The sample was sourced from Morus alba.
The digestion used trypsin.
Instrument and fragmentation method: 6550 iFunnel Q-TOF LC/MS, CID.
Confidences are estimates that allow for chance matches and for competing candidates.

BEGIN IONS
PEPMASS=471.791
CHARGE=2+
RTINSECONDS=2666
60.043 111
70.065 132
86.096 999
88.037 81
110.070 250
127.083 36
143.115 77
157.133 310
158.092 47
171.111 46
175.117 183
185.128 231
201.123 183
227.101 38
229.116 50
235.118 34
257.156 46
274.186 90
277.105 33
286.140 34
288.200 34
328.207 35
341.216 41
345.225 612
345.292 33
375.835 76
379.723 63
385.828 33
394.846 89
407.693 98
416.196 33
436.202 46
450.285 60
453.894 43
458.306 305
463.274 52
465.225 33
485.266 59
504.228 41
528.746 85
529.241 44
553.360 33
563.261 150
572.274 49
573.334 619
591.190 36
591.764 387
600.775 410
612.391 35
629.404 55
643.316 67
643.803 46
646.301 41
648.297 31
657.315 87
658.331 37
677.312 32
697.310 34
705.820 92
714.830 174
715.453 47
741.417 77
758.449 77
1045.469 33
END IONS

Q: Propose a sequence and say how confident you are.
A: AIEK(carb)LGLR
Conf.: probable
Next best: n/a

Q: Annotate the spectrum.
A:
86.096,imm(L/I)
345.225,y3
157.133,a2
458.306,y4
185.128,b2
175.117,y1
143.115,int. LG-CO
741.417,y6-NH3
758.449,y6
379.723,y6^2
485.266,b4
629.404,y5
463.274,p-NH3^2
158.092,y1-NH3
171.111,int. LG
612.391,y5-NH3
288.200,y2

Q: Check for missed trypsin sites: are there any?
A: It has none.

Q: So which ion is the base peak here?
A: At m/z 86.096: imm(L/I), corresponding to the immonium ion of leucine or isoleucine.

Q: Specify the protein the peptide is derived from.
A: Glutamine synthetase (L484_004957, W9SA98, Morus notabilis), residues 269 to 276; it is shared, with other genes numbering 1.